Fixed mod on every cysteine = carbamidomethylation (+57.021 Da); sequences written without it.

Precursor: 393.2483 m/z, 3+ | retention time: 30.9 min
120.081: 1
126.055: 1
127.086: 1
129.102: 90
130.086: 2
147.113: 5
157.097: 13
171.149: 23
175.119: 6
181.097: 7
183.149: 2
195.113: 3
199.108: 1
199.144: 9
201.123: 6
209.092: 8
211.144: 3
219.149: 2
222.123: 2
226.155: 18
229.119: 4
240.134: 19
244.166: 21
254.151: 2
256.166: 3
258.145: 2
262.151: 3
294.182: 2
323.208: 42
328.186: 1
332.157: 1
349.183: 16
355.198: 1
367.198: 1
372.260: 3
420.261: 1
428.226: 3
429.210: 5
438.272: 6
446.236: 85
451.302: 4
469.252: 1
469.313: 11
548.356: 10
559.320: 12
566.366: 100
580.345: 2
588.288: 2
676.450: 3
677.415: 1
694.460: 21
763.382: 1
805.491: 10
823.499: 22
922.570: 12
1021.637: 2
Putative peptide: GVVVEKPPKPK (firm, 99%)
Formula: C55H96N14O14
Calculated mass: 1176.7230 Da
Error: +0.0 ppm
Explained intensity: 70%
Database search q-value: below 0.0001
Source protein: Parkin coregulated gene protein homolog (g.27822, A0A1B6G4I2)
Observed mass: 1176.723 Da
Labelled peaks: 129.102 a2 | 130.086 y1-NH3 | 147.113 y1 | 157.097 b2 | 171.149 internal VV-CO | 195.113 internal PP | 199.144 internal VV | 201.123 internal VE-CO | 226.155 y2-H2O | 229.119 internal VE | 240.134 internal EK-H2O | 244.166 y2 | 256.166 b3 | 258.145 internal EK | 323.208 internal KPP | 328.186 internal VVE | 355.198 internal EKP | 372.260 y3 | 420.261 internal PPKP | 451.302 y4-H2O | 469.313 y4 | 566.366 y5 | 694.460 y6 | 805.491 y7-H2O | 823.499 y7 | 922.570 y8 | 1021.637 y9

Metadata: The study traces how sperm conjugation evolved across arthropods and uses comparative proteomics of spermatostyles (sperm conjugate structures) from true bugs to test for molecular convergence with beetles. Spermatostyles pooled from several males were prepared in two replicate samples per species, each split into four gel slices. Sample details: organism: Cuerna striata; material: spermatostyles (pooled from several males); extract: SDS-PAGE gel slice, in-gel tryptic digest; fraction: gel slice 4. Cleavage enzyme: trypsin. The peptides were measured on Orbitrap Fusion Lumos.